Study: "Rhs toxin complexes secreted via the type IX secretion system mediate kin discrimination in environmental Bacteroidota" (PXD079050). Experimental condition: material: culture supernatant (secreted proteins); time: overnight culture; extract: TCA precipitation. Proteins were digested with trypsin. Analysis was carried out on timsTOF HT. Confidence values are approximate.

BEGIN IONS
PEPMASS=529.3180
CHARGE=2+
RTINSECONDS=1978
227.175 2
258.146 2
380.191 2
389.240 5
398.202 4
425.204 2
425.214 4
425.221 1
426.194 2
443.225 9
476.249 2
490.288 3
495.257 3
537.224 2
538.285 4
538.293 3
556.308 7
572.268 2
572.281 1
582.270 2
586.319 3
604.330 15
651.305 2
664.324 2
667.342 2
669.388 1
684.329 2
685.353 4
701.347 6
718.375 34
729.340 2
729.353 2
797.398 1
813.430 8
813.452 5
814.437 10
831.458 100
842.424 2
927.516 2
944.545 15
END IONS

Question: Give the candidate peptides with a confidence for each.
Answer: LILNNTLEK
How sure: confident

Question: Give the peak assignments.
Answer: 227.175 -> b2, 258.146 -> y2-H2O, 389.240 -> y3, 443.225 -> int(LNNT), 490.288 -> y4, 586.319 -> y5-H2O, 604.330 -> y5, 669.388 -> b6, 701.347 -> y6-NH3, 718.375 -> y6, 813.452 -> y7-H2O, 814.437 -> y7-NH3, 831.458 -> y7, 927.516 -> y8-NH3, 944.545 -> y8

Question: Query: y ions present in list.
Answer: y3, y4, y5, y6, y7 and y8.

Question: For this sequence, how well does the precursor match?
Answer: The calculated value is m/z 529.3162, and the resulting error is +3.3 ppm.

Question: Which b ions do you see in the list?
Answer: b2 and b6.